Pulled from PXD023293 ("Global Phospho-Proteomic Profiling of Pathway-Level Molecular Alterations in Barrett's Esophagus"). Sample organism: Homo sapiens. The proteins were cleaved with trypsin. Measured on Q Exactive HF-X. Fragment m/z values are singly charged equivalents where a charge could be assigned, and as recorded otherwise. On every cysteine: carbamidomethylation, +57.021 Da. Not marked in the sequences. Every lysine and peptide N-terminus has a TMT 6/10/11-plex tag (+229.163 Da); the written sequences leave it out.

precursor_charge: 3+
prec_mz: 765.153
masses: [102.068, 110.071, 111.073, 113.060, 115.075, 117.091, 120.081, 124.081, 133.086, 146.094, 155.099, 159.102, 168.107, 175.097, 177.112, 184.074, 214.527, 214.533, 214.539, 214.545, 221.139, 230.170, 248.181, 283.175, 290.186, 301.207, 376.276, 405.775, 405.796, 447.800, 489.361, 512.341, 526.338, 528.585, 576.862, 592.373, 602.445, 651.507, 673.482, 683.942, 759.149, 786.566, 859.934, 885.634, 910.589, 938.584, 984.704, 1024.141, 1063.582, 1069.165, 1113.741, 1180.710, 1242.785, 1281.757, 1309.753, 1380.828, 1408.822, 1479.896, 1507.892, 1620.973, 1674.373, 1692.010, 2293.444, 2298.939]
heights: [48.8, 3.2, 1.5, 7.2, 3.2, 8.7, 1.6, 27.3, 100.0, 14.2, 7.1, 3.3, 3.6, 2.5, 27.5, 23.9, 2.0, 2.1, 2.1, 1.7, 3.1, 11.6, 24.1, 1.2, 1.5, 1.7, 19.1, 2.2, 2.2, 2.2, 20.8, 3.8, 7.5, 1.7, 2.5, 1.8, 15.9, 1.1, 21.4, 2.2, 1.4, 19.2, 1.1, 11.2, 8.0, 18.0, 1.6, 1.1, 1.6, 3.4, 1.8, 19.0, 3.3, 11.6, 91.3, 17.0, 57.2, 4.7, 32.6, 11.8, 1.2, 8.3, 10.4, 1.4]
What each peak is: 376.276 y1 +K, 489.361 y2 +L, 602.445 y3 +I, 673.482 y4 +A, 1620.973 b7, 1692.010 b8 +A, 759.149 precursor-H2O^3+, 2293.444 precursor, 120.081 imm(F), 230.170 whole tag
Sequences that fit:
  DFKWKLDAILK [80%]
  DFKWKDLAILK [5%]
These differ by one swap of neighbours.